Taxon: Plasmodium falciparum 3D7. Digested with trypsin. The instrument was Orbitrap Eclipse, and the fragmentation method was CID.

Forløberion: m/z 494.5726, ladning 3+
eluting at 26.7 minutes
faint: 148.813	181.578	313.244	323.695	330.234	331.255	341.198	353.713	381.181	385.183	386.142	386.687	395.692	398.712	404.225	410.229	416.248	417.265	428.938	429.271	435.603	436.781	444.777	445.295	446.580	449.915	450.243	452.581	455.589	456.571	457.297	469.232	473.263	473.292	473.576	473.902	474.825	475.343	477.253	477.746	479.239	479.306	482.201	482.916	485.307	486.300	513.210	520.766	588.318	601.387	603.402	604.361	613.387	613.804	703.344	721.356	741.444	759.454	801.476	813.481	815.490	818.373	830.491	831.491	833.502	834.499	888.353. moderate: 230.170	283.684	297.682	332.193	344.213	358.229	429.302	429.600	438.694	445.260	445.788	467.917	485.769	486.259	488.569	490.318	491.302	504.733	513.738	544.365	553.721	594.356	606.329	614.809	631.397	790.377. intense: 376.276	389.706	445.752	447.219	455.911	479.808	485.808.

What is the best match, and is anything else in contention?
(tmt)-NIHS(ph)DDDK(tmt) 99%

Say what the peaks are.
230.170 -> tag ion | 297.682 -> b3++ | 332.193 -> b4-H3PO4++ | 344.213 -> b1 | 376.276 -> y1 | 381.181 -> b4++ | 389.706 -> b5-H3PO4++ | 395.692 -> y5-H3PO4++ | 429.302 -> a2 | 438.694 -> b5++ | 447.219 -> b6-H3PO4++ | 457.297 -> b2 | 473.292 -> y2-H2O | 488.569 -> precursor-H2O+++ | 491.302 -> y2 | 504.733 -> b7-H3PO4++ | 513.210 -> y6++ | 520.766 -> y7-H3PO4++ | 553.721 -> b7++ | 588.318 -> y3-H2O | 594.356 -> b3 | 606.329 -> y3 | 703.344 -> y4-H2O | 721.356 -> y4 | 790.377 -> y5-H3PO4 | 888.353 -> y5

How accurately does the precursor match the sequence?
theoretical_mz=494.5728; error=-0.3 ppm.